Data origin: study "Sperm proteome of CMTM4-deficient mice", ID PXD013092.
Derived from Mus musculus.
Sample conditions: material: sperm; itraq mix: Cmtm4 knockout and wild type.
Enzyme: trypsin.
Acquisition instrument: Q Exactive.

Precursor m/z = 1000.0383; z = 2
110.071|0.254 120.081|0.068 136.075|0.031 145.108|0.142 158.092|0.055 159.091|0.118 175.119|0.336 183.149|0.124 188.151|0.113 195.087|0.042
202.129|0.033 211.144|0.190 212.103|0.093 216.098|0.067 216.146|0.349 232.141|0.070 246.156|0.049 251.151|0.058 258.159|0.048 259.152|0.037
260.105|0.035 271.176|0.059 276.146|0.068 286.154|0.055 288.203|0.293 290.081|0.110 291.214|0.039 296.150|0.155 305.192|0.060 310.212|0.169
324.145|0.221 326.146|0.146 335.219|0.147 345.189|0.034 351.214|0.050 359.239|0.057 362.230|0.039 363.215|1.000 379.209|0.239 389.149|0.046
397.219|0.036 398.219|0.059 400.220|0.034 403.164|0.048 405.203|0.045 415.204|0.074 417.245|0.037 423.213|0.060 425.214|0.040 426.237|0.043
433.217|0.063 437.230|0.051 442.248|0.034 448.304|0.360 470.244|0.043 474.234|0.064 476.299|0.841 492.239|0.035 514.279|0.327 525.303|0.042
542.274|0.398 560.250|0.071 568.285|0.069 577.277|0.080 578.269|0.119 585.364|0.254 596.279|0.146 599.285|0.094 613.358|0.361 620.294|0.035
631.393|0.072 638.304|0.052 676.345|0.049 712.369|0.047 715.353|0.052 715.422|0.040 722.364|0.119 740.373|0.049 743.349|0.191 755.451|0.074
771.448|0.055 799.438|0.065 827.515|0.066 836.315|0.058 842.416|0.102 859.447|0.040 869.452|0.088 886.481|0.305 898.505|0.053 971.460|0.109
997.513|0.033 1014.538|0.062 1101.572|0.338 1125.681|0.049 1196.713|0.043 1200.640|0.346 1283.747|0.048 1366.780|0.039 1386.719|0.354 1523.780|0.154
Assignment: [iTRAQ4plex]-AFIHWVSQPLVC[Carbamidomethyl]EIR (99%)
Mass error: -0.5 ppm
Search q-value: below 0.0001
Source protein: Glutamine--tRNA ligase (Qars1, Q8BML9)
Residues: 676-690
Species: Mus musculus
Order not fixed by the main ion series: P9-L10
Peak assignments:
363.22: b2
476.30: b3
613.36: b4
448.30: a3
1386.72: y11
216.15: b1
1200.64: y10
1101.57: y9
175.12: y1
886.48: y7
288.20: y2
585.36: a4
110.07: immonium H
324.15: internal-HW
211.14: internal-PL
310.21: internal-PLV
296.15: internal-HW-CO
1523.78: y12
335.22: a2
145.11: cleaved tag
183.15: internal-PL-CO
159.09: immonium W
188.15: a1
290.08: internal-C[Carbamidomethyl]E
599.29: internal-PLVC[Carbamidomethyl]E
869.45: y7-NH3
577.28: y4
560.25: y4-NH3
120.08: immonium F
216.10: internal-SQ
799.44: b5
1014.54: y8
423.21: internal-HWV
398.22: internal-FIH
271.18: y2-NH3
251.15: internal-IH
286.15: internal-WV
158.09: y1-NH3
898.51: b6
437.23: internal-IHW
676.35: y5
403.16: internal-C[Carbamidomethyl]EI
258.16: internal-WV-CO
712.37: internal-PLVC[Carbamidomethyl]EI
389.15: internal-VC[Carbamidomethyl]E
426.24: internal-SQPL
470.24: internal-PLVC[Carbamidomethyl]
417.25: y3
260.11: internal-VC[Carbamidomethyl]
400.22: y3-NH3
997.51: y8-NH3